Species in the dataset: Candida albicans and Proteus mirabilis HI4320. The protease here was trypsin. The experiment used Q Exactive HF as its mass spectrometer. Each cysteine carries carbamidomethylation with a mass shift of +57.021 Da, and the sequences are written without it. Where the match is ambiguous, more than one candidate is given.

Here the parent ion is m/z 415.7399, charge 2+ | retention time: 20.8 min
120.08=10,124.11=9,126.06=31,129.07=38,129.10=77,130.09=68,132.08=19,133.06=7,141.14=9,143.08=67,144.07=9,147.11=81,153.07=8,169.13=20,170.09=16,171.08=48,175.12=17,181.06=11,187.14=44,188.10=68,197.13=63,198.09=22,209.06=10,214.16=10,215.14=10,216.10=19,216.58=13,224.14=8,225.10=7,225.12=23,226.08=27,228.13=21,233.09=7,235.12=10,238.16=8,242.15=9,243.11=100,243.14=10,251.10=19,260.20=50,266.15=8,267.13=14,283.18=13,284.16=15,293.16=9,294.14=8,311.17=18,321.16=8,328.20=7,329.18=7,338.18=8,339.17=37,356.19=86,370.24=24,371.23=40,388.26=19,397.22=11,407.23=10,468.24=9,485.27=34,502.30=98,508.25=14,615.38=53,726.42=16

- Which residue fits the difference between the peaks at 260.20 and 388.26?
  The distance between the peaks is 128.06, which fits the residue mass of glutamine (Q), 128.06.

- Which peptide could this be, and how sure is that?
  NTLNQIK
Est. probability: 99%

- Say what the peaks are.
  129.10  y1-H2O
130.09  y1-NH3
147.11  y1
188.10  a2
198.09  b2-H2O
216.10  b2
260.20  y2
311.17  b3-H2O
329.18  b3
356.19  internal-LNQ
370.24  y3-H2O
371.23  y3-NH3
388.26  y3
407.23  p-NH3++
485.27  y4-NH3
502.30  y4
615.38  y5

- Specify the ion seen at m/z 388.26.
  m/z 388.26: y3, the last 3 residues (QIK), charge 1+.